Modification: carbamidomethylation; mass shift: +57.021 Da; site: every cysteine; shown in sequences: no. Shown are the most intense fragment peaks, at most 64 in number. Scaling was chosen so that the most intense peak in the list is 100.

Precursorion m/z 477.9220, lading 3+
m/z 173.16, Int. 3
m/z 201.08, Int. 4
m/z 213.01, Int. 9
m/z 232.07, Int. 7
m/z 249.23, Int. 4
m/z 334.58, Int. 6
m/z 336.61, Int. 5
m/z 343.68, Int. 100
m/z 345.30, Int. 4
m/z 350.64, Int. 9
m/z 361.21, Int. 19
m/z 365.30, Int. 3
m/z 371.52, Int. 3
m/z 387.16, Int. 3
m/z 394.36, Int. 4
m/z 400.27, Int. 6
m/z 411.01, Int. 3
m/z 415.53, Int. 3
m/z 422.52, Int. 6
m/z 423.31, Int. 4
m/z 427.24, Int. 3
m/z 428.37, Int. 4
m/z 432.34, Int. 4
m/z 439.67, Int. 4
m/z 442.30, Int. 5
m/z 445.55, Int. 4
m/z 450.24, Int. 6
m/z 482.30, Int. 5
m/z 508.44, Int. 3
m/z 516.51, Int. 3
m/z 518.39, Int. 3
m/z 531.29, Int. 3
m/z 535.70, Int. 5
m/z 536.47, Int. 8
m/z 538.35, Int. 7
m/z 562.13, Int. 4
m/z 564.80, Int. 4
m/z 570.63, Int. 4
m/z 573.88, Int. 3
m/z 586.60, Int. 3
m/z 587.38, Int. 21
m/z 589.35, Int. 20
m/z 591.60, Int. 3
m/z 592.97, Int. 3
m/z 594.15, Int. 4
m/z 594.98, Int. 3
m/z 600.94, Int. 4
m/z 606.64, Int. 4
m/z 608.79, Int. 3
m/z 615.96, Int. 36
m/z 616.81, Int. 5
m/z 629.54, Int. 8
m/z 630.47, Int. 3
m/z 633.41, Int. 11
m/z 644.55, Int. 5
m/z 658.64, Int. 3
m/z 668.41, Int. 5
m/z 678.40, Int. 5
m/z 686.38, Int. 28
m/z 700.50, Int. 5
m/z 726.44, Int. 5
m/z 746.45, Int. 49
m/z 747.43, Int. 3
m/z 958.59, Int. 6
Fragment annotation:
ion	m/z
y3	361.21
y5	589.35
y6	686.38
y6 2+	343.68
y7 2+	400.27
y9 2+	531.29
b4	518.39
b5	633.41
b6	746.45
b8	958.59
b9 2+	536.47
b10 2+	600.94
b6 isotope	747.43
Top candidate: KIEFS(+27.99)LPDLEGR (0.85)
Modifications: formylation on S5
Chemical formula: C64H102N16O21
Error: +2.5 ppm
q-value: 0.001

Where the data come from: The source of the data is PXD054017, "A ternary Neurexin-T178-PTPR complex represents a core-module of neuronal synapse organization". The study covers Mus musculus and Rattus norvegicus. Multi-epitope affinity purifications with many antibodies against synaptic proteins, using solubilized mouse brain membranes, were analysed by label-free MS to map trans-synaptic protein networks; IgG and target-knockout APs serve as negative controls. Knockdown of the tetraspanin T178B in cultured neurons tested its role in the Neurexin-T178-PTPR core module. Sample conditions: material: brain membrane fraction; treatment: affinity purification with anti-NRX1-3; method: Orbitrap Elite, CID top10. The proteins were cleaved with trypsin. The technique used to fragment the peptides was CID. MS2 resolution: low (0.5 m/z tolerance).